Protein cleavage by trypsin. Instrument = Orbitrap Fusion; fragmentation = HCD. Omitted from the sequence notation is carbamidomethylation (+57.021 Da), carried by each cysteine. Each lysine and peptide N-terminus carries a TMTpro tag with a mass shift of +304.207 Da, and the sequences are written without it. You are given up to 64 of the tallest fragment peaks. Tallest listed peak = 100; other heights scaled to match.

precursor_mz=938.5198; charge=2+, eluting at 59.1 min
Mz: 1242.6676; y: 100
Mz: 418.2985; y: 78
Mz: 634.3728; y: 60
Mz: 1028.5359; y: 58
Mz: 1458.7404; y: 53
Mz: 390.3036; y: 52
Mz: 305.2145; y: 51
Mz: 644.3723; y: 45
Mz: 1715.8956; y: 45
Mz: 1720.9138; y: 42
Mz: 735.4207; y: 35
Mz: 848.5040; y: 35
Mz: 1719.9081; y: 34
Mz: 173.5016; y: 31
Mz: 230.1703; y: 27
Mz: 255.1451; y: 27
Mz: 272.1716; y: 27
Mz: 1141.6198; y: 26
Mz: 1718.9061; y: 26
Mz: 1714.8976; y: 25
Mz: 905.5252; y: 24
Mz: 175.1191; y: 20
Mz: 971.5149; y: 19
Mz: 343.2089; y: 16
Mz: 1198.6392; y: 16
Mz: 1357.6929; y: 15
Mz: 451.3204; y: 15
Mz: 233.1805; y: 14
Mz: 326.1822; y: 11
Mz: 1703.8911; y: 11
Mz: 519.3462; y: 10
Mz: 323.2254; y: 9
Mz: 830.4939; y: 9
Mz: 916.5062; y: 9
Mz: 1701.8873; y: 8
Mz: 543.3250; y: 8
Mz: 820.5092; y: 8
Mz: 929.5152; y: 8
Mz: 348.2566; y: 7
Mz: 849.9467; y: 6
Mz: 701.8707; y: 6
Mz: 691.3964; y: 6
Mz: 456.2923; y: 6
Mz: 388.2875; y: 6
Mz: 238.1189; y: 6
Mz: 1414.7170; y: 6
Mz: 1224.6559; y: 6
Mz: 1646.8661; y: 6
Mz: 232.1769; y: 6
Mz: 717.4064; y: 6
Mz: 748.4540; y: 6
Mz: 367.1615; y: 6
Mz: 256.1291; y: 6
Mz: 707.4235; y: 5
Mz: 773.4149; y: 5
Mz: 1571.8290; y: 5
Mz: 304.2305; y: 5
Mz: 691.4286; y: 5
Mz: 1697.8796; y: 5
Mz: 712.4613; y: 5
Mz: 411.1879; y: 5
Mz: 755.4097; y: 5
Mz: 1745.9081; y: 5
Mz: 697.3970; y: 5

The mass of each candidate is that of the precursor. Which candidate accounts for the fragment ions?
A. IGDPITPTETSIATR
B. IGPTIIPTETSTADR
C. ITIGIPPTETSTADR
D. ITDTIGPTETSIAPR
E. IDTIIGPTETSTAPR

Answer: D, ITDTIGPTETSIAPR. Count the b and y ions that match: 3 for A, 3 for B, 5 for C, 19 for D and 7 for E.

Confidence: 99%
Identified fragments: 175.1191 = y1, 238.1189 = int GPT-H2O, 255.1451 = y2-NH3, 256.1291 = int GPT, 272.1716 = y2, 305.2145 = whole tag, 326.1822 = y3-NH3, 343.2089 = y3, 390.3036 = a1, 418.2985 = b1, 456.2923 = y4, 519.3462 = b2, 543.3250 = y5, 634.3728 = b3, 644.3723 = y6, 707.4235 = a4, 717.4064 = b4-H2O, 735.4207 = b4, 755.4097 = y7-H2O, 773.4149 = y7, 820.5092 = a5, 830.4939 = b5-H2O, 848.5040 = b5, 905.5252 = b6, 929.5152 = precursor-H2O++, 971.5149 = y9, 1028.5359 = y10, 1141.6198 = y11, 1224.6559 = y12-H2O, 1242.6676 = y12, 1357.6929 = y13, 1458.7404 = y14